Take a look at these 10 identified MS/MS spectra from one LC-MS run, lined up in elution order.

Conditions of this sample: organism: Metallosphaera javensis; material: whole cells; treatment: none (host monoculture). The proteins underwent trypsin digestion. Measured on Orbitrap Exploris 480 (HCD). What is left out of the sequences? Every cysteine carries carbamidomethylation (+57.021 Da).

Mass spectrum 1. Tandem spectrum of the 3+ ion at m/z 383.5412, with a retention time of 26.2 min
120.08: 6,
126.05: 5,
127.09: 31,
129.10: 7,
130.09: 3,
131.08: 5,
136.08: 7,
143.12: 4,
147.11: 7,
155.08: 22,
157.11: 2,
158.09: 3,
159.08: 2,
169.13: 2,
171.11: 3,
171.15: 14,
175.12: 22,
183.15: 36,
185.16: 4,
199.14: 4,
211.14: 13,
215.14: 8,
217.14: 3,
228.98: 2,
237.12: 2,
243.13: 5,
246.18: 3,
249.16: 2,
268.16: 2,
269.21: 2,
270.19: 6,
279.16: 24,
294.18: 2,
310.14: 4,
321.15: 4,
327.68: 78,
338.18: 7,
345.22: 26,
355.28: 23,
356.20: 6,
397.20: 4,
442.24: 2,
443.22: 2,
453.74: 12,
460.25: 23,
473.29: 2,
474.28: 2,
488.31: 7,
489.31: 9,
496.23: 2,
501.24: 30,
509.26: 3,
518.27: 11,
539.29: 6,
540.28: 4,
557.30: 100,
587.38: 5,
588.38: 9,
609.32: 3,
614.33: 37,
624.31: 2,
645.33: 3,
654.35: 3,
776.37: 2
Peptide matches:
1. IELMETTRR: fairly confident
Chemical formula: C47H85N15O16S
Share of listed intensity explained: 11%
Residues the ladder does not order: M4-R8
Ion assignments:
y1-H2O+: 157.11
y1-NH3+: 158.09
y1+: 175.12
a2+: 215.14
b2+: 243.13
y6++: 397.20
y7++: 453.74
y8-H2O++: 509.26
y8++: 518.27
y5-NH3+: 645.33
y6-NH3+: 776.37

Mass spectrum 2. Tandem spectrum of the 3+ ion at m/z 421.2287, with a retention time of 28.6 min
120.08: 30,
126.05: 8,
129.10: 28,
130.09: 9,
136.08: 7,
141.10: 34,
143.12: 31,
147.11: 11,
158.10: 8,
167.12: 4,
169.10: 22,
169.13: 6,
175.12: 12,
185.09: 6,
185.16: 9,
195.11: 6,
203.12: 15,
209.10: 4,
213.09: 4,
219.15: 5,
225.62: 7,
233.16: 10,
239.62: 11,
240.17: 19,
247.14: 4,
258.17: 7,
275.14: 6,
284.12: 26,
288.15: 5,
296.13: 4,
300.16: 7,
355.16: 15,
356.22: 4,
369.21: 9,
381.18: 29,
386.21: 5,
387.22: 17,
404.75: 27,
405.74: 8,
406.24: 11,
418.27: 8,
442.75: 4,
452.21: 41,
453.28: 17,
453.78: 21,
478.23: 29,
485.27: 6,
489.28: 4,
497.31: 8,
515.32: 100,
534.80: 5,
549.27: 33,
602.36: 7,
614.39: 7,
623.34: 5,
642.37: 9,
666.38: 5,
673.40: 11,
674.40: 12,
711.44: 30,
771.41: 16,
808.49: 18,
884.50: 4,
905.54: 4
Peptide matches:
1. MVFIEGAKNPR: fairly confident
Chemical formula: C56H92N16O15S
Share of listed intensity explained: 11%
Residues the ladder does not order: M1-F3, G6-K8, N9-P10
Ion assignments:
immonium F: 120.08
y1+: 175.12
a2+: 203.12
y3+: 386.21
y8++: 442.75
y6+: 642.37
y7+: 771.41
y8+: 884.50

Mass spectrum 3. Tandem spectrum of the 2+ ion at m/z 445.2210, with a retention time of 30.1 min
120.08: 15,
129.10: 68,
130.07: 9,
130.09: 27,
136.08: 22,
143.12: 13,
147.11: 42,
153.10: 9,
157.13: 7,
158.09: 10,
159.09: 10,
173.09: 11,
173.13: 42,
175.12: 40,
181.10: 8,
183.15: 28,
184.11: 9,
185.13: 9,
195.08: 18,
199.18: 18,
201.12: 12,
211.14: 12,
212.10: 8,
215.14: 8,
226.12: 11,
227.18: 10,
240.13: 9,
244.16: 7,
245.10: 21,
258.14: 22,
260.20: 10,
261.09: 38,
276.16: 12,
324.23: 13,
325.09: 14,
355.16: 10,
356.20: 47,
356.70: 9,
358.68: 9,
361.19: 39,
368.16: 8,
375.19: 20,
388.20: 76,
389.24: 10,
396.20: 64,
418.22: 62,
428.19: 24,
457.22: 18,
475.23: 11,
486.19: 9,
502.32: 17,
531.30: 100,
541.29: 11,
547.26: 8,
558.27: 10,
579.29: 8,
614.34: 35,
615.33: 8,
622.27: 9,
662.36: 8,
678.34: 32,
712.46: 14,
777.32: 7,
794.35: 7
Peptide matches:
1. NPM[+15.9949]IGWR: confident
Chemical formula: C39H60N12O10S
Share of listed intensity explained: 34%
Residues the ladder does not order: G5-W6
Ion assignments:
y1-NH3+: 158.09
immonium W: 159.09
y1+: 175.12
a2+: 184.11
b2-NH3+: 195.08
b2+: 212.10
y6-CH4SO++: 356.20
y6++: 388.20
y3+: 418.22
y4+: 531.30
y5-CH4SO+: 614.34
y5+: 678.34

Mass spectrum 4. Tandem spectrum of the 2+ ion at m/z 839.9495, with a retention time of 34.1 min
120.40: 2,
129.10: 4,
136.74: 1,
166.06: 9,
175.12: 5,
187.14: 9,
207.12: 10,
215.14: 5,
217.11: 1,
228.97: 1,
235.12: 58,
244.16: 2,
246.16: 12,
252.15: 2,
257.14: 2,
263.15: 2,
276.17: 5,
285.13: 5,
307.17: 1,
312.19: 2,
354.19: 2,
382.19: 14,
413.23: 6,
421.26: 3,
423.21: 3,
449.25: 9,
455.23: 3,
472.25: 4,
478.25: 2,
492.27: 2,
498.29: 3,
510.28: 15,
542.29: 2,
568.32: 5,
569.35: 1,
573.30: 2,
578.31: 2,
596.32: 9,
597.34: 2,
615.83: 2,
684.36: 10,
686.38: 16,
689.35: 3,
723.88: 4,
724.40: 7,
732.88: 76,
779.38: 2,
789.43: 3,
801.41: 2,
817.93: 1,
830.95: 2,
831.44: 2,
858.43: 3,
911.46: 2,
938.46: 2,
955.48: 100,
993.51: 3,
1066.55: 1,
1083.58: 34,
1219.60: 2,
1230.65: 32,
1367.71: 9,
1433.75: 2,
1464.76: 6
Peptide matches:
1. TLPHFKPGDITPEAR: confident
Chemical formula: C76H119N21O22
Share of listed intensity explained: 90%
Residues the ladder does not order: P12-E13
Ion assignments:
y1+: 175.12
a2+: 187.14
internal-PH-CO: 207.12
b2+: 215.14
internal-PH: 235.12
y2+: 246.16
internal-HF-CO: 257.14
internal-FK: 276.17
internal-HF: 285.13
b3+: 312.19
internal-PHF: 382.19
internal-HFK: 413.23
a4+: 421.26
b4+: 449.25
y4-NH3+: 455.23
y4+: 472.25
y9++: 478.25
internal-PHFK: 510.28
y10++: 542.29
a5+: 568.32
y5+: 573.30
b5-H2O+: 578.31
b5+: 596.32
y11++: 615.83
y12++: 684.36
y6+: 686.38
y13-H2O++: 723.88
y13++: 732.88
y14++: 789.43
y7+: 801.41
prec-NH3++: 831.44
y8+: 858.43
y9-NH3+: 938.46
y9+: 955.48
b9+: 993.51
y10-NH3+: 1066.55
y10+: 1083.58
y11+: 1230.65
y12+: 1367.71
b13+: 1433.75
y13+: 1464.76

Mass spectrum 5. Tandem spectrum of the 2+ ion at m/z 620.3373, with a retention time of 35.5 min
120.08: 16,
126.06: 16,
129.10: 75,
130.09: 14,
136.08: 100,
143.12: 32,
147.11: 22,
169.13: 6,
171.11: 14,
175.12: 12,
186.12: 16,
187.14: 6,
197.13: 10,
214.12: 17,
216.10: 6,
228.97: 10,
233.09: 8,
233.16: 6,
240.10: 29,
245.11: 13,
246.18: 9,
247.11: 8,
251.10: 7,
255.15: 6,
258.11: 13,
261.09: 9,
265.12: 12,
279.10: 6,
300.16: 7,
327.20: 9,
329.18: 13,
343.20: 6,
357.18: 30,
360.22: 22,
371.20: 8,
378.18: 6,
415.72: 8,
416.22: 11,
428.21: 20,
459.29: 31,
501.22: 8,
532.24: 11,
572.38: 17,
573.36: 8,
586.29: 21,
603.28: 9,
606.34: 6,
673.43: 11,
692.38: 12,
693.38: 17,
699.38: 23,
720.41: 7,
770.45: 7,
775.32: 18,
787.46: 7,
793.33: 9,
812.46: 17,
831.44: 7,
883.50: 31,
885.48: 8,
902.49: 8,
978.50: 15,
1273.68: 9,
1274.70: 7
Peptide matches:
1. [+42.0106]-TNVAIIGTGHSK: confident
Chemical formula: C53H90N16O18
Share of listed intensity explained: 33%
Residues the ladder does not order: T1-N2, G7-T8, H10-S11
Ion assignments:
y1-H2O+: 129.10
y1-NH3+: 130.09
y1+: 147.11
internal-GTG: 216.10
b2-H2O+: 240.10
b2+: 258.11
a3+: 329.18
b3+: 357.18
y3+: 371.20
b4+: 428.21
y6+: 586.29
y7+: 699.38
b8+: 812.46
y9+: 883.50

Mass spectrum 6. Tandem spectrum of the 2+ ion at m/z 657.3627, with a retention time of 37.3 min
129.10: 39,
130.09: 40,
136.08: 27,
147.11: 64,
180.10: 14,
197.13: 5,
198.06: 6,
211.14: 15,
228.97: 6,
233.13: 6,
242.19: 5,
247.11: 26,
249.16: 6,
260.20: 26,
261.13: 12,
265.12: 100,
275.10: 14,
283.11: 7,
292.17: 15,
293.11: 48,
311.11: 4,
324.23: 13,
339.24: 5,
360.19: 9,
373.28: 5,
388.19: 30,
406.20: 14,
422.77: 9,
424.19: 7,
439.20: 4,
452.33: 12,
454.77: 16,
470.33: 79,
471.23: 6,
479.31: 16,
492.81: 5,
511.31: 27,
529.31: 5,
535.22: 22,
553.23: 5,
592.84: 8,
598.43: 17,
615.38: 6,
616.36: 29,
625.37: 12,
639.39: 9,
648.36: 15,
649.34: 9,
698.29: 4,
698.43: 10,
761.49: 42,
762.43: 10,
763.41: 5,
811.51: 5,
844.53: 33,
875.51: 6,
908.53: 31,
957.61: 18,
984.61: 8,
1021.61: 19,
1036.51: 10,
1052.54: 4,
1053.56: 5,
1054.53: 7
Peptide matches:
1. EYLM[+15.9949]YKPLIK: confident
Chemical formula: C63H100N12O16S
Share of listed intensity explained: 83%
Residues the ladder does not order: none
Ion assignments:
y1-H2O+: 129.10
y1-NH3+: 130.09
immonium Y: 136.08
y1+: 147.11
internal-PL: 211.14
internal-LM[+15.9949]-CO: 233.13
y2-H2O+: 242.19
y2+: 260.20
internal-LM[+15.9949]: 261.13
a2+: 265.12
b2-H2O+: 275.10
internal-M[+15.9949]Y-CO: 283.11
internal-YK: 292.17
b2+: 293.11
internal-M[+15.9949]Y: 311.11
internal-PLI: 324.23
internal-KPL: 339.24
y3+: 373.28
b3-H2O+: 388.19
b3+: 406.20
y7-CH4SO++: 422.77
internal-YLM[+15.9949]: 424.19
internal-M[+15.9949]YK: 439.20
y4-H2O+: 452.33
y7++: 454.77
y4+: 470.33
b7++: 471.23
y8-CH4SO++: 479.31
y8++: 511.31
b4-H2O+: 535.22
b4+: 553.23
y9++: 592.84
y5+: 598.43
prec-CH4SO++: 625.37
prec-H2O++: 648.36
b5-H2O+: 698.29
y6+: 761.49
y7-CH4SO+: 844.53
y7+: 908.53
y8-CH4SO+: 957.61
y8+: 1021.61
b8-H2O+: 1036.51
b8+: 1054.53

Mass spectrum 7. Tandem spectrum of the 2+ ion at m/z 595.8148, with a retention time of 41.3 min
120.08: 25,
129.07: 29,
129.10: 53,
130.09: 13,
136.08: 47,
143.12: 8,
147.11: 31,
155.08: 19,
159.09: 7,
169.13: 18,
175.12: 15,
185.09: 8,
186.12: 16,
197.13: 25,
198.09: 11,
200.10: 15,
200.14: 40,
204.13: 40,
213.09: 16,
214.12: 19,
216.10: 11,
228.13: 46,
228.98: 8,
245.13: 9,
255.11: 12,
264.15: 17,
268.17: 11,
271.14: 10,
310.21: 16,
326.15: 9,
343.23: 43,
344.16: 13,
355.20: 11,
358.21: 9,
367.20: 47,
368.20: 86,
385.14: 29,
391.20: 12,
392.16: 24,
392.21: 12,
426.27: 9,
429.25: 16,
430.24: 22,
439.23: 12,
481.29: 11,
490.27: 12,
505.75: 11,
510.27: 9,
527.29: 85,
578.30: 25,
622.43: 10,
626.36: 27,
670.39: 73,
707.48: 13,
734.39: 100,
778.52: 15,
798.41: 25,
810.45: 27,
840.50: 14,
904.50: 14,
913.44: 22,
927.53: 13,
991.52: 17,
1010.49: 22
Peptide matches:
1. AGASGLPFM[+15.9949]PVK: confident
Chemical formula: C54H87N13O15S
Share of listed intensity explained: 37%
Residues the ladder does not order: A1-G2, P7-F8, P10-V11
Ion assignments:
immonium F: 120.08
b2+: 129.07
y1-H2O+: 129.10
y1-NH3+: 130.09
y1+: 147.11
internal-GAS-H2O: 198.09
b3+: 200.10
internal-GAS: 216.10
internal-GLP: 268.17
b5-H2O+: 326.15
y3+: 343.23
b5+: 344.16
internal-SGLP: 355.20
internal-PFM[+15.9949]: 392.16
y4-CH4SO+: 426.27
b6-H2O+: 439.23
y4+: 490.27
y6-CH4SO+: 670.39
y6+: 734.39
y8-CH4SO+: 840.50
y8+: 904.50
y9-CH4SO+: 927.53
Further peaks fit a co-eluting peptide: GVKPVLLAPDGDVPPGTR/3 at m/z 596.67, with y1+ 175.12, y4+ 430.24, y5+ 527.29, y6+ 626.36, b7+ 707.48, b8+ 778.52, y8+ 798.41, y9+ 913.44, y10+ 1010.49

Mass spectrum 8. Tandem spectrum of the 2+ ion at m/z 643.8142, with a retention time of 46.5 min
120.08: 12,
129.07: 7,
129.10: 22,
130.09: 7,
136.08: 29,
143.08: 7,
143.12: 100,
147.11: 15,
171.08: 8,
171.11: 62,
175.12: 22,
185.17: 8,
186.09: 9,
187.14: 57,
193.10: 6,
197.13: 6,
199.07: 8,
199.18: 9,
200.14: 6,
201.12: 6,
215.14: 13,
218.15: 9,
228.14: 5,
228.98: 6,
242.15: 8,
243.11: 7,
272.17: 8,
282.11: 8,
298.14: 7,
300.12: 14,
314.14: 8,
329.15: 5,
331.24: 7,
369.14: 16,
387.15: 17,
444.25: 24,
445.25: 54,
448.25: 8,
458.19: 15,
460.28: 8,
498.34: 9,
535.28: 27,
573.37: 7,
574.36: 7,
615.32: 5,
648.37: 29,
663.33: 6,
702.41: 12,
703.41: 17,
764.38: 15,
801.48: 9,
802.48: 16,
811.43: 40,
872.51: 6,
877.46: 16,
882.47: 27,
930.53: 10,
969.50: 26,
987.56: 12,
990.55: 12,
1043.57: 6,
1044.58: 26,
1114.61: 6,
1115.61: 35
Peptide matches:
1. [+42.0106]-SSTSAYISSVSR: confident
Chemical formula: C53H87N15O22
Share of listed intensity explained: 25%
Residues the ladder does not order: S1-T3, S9-S11
Ion assignments:
immonium Y: 136.08
y1+: 175.12
b2-H2O+: 199.07
b3-H2O+: 300.12
b4-H2O+: 387.15
y4+: 448.25
b5-H2O+: 458.19
y5+: 535.28
y6+: 648.37
y7+: 811.43
y8+: 882.47
y9+: 969.50
Further peaks fit a co-eluting peptide: AVAGGGAVEIEIAK/2 at m/z 642.86, with y1+ 147.11, b2+ 171.11, y2+ 218.15, b3+ 242.15, y3+ 331.24, y4+ 460.28, y5+ 573.37, y6+ 702.41, y7+ 801.48, y8+ 872.51, y11+ 1043.57, y12+ 1114.61

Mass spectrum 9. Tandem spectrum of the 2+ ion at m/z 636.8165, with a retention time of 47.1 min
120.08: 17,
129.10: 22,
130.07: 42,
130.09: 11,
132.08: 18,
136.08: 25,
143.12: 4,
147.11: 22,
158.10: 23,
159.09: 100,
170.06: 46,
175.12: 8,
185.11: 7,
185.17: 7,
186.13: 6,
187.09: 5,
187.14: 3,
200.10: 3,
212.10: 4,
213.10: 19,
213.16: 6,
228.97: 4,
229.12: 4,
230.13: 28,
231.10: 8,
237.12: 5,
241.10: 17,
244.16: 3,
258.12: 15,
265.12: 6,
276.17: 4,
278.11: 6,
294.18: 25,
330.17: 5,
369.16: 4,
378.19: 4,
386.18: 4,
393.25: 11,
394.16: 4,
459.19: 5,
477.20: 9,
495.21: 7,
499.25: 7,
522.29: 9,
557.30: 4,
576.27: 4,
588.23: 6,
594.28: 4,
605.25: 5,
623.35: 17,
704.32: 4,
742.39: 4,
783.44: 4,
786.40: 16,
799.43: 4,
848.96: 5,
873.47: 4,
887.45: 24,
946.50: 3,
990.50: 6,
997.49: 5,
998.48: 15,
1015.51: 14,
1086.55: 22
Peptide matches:
1. WAQTYTEVFK: confident
Chemical formula: C61H85N13O17
Share of listed intensity explained: 60%
Residues the ladder does not order: none
Ion assignments:
immonium F: 120.08
y1-H2O+: 129.10
y1-NH3+: 130.09
immonium Y: 136.08
y1+: 147.11
immonium W: 159.09
internal-AQ: 200.10
internal-EV: 229.12
a2+: 230.13
internal-TE: 231.10
internal-TY-CO: 237.12
b2+: 258.12
internal-TY: 265.12
y2-H2O+: 276.17
y2+: 294.18
internal-TEV: 330.17
b3-NH3+: 369.16
b3+: 386.18
y3+: 393.25
internal-YTE: 394.16
internal-TYTE: 495.21
y8-H2O++: 499.25
y4+: 522.29
y5+: 623.35
y6+: 786.40
y7+: 887.45
y8-H2O+: 997.49
y8-NH3+: 998.48
y8+: 1015.51
y9+: 1086.55

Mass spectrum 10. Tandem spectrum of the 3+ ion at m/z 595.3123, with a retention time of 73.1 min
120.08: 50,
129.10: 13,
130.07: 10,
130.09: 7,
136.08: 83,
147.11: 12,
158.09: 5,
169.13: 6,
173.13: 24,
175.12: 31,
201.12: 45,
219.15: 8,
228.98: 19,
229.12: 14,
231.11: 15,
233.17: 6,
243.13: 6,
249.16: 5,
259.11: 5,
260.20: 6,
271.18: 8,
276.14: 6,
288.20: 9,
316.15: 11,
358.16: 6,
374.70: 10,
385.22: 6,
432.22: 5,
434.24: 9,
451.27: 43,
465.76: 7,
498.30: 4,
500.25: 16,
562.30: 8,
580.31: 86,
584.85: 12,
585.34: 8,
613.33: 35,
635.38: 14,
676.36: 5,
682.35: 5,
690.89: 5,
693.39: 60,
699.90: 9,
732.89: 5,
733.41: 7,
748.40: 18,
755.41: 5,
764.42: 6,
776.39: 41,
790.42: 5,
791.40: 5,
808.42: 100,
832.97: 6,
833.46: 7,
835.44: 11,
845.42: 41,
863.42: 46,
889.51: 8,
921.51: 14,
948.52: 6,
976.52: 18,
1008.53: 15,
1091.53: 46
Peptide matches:
1. DIRDLYSLDIEYLR: confident
Chemical formula: C80H126N20O26
Share of listed intensity explained: 73%
Residues the ladder does not order: D1-I2
Ion assignments:
immonium Y: 136.08
y1-NH3+: 158.09
y1+: 175.12
a2+: 201.12
b2+: 229.12
internal-IE: 243.13
y2-NH3+: 271.18
y2+: 288.20
internal-SLD: 316.15
internal-DIE: 358.16
b3+: 385.22
b7++: 432.22
y3-NH3+: 434.24
y3+: 451.27
internal-IRDL: 498.30
b4+: 500.25
y4-H2O+: 562.30
y4+: 580.31
a5+: 585.34
b5+: 613.33
y5-NH3+: 676.36
y5+: 693.39
a6+: 748.40
b6+: 776.39
y6-H2O+: 790.42
y6-NH3+: 791.40
y6+: 808.42
b7-H2O+: 845.42
b7+: 863.42
y7+: 921.51
a8+: 948.52
b8+: 976.52
y8+: 1008.53
b9+: 1091.53